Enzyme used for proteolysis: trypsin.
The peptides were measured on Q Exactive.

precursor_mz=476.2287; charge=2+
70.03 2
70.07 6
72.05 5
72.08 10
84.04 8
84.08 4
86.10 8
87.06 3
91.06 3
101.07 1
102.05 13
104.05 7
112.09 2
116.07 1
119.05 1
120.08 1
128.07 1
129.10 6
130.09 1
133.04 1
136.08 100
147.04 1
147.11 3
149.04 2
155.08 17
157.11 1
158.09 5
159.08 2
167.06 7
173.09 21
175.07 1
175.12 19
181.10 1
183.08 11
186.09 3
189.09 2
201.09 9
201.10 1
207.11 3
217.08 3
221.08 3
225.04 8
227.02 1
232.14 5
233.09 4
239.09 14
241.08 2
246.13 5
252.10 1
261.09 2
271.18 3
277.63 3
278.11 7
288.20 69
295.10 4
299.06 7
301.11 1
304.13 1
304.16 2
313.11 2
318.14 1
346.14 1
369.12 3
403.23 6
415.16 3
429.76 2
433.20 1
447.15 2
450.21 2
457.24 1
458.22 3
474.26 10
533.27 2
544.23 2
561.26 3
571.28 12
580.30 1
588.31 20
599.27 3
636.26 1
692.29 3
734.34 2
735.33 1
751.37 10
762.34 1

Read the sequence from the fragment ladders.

At charge 2+, a precursor m/z of 476.2287 gives a neutral mass of 950.443 Da.

y series, read from the C-terminus, starting from water plus a proton (19.018):
y1 175.12: +156.10 = R
y2 288.20: +113.08 = L/I
y3 403.23: +115.03 = D
y4 474.26: +71.03 = A
y5 588.31: +114.05 = N
y6 751.37: +163.06 = Y
From the last y ion to the whole peptide (MH+): 200.08 = tentatively A + E, or C + P, order unknown

Partial sequence: [200.08 Da]YNADLR. Any L could be I.

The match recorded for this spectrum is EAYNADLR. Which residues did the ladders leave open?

200.08 Da is EA, whose residues add up to 200.080.
Total: 950.446 Da calculated, 950.443 Da from the precursor.

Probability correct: 0.99
Marked peaks:
| m/z | ion |
|---|---|
| 84.04 | imm. E-H2O |
| 86.10 | imm. L/I |
| 87.06 | imm. N |
| 102.05 | a1 |
| 112.09 | imm. R-NH3 |
| 136.08 | imm. Y |
| 157.11 | y1-H2O |
| 158.09 | y1-NH3 |
| 173.09 | a2 |
| 175.12 | y1 |
| 183.08 | b2-H2O |
| 186.09 | int NA |
| 201.09 | b2 |
| 271.18 | y2-NH3 |
| 278.11 | int YN |
| 288.20 | y2 |
| 301.11 | int NAD |
| 346.14 | b3-H2O |
| 403.23 | y3 |
| 457.24 | y4-NH3 |
| 474.26 | y4 |
| 571.28 | y5-NH3 |
| 588.31 | y5 |
| 734.34 | y6-NH3 |
| 751.37 | y6 |